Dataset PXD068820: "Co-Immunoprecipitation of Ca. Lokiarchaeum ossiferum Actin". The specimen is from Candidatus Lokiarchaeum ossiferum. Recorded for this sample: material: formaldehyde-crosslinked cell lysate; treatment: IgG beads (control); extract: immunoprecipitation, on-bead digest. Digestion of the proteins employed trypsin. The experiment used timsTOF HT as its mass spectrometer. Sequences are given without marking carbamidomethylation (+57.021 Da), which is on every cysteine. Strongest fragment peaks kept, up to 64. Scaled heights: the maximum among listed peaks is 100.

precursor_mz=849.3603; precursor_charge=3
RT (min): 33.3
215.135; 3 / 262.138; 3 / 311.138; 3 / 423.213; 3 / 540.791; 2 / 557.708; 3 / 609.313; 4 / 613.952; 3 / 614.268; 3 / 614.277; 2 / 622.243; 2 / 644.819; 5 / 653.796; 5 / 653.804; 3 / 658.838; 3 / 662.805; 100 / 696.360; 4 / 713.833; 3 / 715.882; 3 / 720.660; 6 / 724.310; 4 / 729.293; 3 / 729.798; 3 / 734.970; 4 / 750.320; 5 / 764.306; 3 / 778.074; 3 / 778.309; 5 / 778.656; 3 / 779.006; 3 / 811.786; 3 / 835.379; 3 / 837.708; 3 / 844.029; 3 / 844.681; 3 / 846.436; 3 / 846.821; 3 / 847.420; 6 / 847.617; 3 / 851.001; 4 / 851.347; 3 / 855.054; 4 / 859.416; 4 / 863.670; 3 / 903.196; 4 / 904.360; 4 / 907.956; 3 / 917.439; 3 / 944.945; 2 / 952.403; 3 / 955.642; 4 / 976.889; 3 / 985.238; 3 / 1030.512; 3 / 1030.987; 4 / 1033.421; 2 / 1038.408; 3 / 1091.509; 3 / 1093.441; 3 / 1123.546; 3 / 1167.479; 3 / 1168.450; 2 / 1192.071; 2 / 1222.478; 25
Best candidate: TLEECCAKDDPHACYSTVFDK
Match confidence: good, 90%
Mods: only the fixed ones | Monoisotopic mass: 2545.0560 Da | Error: +1.2 ppm | Share of listed intensity explained: 49% | Bonds covered: 9 of 20 | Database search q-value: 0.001 | Neutral mass: 2545.059 Da | Order taken from the database: T1-L2, E4-D10, H12-A13, T17-F19, D20-K21
Assignments:
215.135; 3 (b2) / 262.138; 3 (y2) / 311.138; 3 (unknown) / 423.213; 3 (unknown) / 540.791; 2 (unknown) / 557.708; 3 (unknown) / 609.313; 4 (y5) / 613.952; 3 (unknown) / 614.268; 3 (unknown) / 614.277; 2 (y10++) / 622.243; 2 (unknown) / 644.819; 5 (unknown) / 653.796; 5 (y11-H2O++) / 653.804; 3 (unknown) / 658.838; 3 (unknown) / 662.805; 100 (y11++) / 696.360; 4 (y6) / 713.833; 3 (unknown) / 715.882; 3 (unknown) / 720.660; 6 (unknown) / 724.310; 4 (unknown) / 729.293; 3 (unknown) / 729.798; 3 (unknown) / 734.970; 4 (y18+++) / 750.320; 5 (unknown) / 764.306; 3 (b13++) / 778.074; 3 (unknown) / 778.309; 5 (unknown) / 778.656; 3 (unknown) / 779.006; 3 (unknown) / 811.786; 3 (unknown) / 835.379; 3 (unknown) / 837.708; 3 (unknown) / 844.029; 3 (unknown) / 844.681; 3 (unknown) / 846.436; 3 (unknown) / 846.821; 3 (unknown) / 847.420; 6 (unknown) / 847.617; 3 (unknown) / 851.001; 4 (unknown) / 851.347; 3 (unknown) / 855.054; 4 (unknown) / 859.416; 4 (y7) / 863.670; 3 (unknown) / 903.196; 4 (unknown) / 904.360; 4 (unknown) / 907.956; 3 (unknown) / 917.439; 3 (unknown) / 944.945; 2 (unknown) / 952.403; 3 (unknown) / 955.642; 4 (unknown) / 976.889; 3 (unknown) / 985.238; 3 (unknown) / 1030.512; 3 (unknown) / 1030.987; 4 (unknown) / 1033.421; 2 (unknown) / 1038.408; 3 (unknown) / 1091.509; 3 (unknown) / 1093.441; 3 (y18-NH3++) / 1123.546; 3 (unknown) / 1167.479; 3 (unknown) / 1168.450; 2 (unknown) / 1192.071; 2 (unknown) / 1222.478; 25 (b10)